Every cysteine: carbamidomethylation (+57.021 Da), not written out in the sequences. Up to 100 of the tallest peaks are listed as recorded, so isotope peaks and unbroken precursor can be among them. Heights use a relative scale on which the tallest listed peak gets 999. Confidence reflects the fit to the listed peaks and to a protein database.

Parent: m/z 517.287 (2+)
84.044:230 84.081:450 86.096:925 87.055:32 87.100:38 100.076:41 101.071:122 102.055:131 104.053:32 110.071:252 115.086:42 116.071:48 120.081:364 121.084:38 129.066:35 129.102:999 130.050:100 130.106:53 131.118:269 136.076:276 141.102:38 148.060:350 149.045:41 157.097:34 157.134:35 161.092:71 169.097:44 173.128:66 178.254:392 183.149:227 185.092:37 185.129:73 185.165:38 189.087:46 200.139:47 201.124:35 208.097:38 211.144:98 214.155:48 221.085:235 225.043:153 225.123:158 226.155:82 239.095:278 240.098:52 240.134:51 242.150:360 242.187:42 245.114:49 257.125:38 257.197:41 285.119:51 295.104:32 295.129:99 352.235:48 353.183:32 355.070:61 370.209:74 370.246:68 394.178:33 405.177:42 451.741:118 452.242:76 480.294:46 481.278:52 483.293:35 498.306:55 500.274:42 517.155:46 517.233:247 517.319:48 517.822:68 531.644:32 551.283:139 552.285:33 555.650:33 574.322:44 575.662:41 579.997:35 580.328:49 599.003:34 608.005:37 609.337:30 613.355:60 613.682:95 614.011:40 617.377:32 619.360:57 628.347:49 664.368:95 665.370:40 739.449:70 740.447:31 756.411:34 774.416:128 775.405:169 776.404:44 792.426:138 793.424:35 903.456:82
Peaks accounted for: 84.044 is imm. E-H2O, 84.081 is imm. K-NH3, 86.096 is imm. L/I, 87.100 is imm. L/I isotope, 101.071 is imm. Q, 102.055 is imm. E, 120.081 is imm. F, 121.084 is imm. F isotope, 130.050 is y1-H2O, 148.060 is y1, 214.155 is a2, 225.123 is b2-NH3, 242.150 is b2, 295.129 is y2, 353.183 is b3-NH3, 370.209 is b3, 370.246 is int. QLK, 405.177 is y3-H2O, 451.741 is y7-H2O^2+, 452.242 is y7-H2O^2+ isotope, 483.293 is b4, 498.306 is int. QQLK, 551.283 is y4, 552.285 is y4 isotope, 664.368 is y5, 665.370 is y5 isotope, 739.449 is b6, 740.447 is b6 isotope, 774.416 is y6-H2O, 775.405 is y6-NH3, 776.404 is y6-NH3 isotope, 792.426 is y6, 793.424 is y6 isotope, 903.456 is y7-NH3
Candidates, best first:
- LQQLKQFE [99%]
Chemical formula: C47H76N12O14; Calculated monoisotopic mass: 1032.5604 Da; Share of listed intensity explained: 45%; Taxon: Homo sapiens

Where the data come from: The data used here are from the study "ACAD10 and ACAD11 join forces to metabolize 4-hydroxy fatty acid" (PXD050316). Organism of origin: Homo sapiens. Sample details: material: cell lysate affinity pull-down; extract: anti-HA pull-down. The proteins were cleaved with Glu-C. Instrument and fragmentation method: Orbitrap Fusion Lumos, HCD.